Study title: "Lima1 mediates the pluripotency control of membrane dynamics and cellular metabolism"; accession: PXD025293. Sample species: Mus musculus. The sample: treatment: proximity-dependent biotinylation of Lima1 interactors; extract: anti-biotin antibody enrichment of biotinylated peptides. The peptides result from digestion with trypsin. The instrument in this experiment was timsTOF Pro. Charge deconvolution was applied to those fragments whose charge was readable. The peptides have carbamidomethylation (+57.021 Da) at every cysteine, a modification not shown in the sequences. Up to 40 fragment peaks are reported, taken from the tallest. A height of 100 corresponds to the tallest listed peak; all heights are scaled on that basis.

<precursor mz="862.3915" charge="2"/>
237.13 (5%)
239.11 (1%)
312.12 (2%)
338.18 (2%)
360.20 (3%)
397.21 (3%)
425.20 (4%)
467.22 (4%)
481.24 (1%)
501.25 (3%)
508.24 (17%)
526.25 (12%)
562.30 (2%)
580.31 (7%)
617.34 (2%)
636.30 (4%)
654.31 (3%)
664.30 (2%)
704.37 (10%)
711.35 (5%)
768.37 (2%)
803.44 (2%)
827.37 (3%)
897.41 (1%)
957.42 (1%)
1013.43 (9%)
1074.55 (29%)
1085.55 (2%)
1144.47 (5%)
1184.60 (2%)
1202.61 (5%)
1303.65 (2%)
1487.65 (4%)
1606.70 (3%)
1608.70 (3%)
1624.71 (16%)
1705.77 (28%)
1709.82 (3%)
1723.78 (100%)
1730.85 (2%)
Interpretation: VHTELMGEYYYYR (confident, 99%)
PTMs: none
Mass error: -1.6 ppm
Intensity explained: 55%
Protein's organism: Mus musculus
Observed mass: 1722.768 Da
Peak identities: [(501.25, "y3"), (664.30, "y4"), (827.37, "y5"), (1013.43, "y7"), (1144.47, "y8"), (1487.65, "y11"), (1624.71, "y12"), (237.13, "b2"), (338.18, "b3"), (467.22, "b4"), (580.31, "b5"), (711.35, "b6"), (768.37, "b7"), (897.41, "b8"), (1606.70, "y12-H2O"), (562.30, "b5-H2O"), (1723.78, "parent"), (481.24, "int(HTEL)")]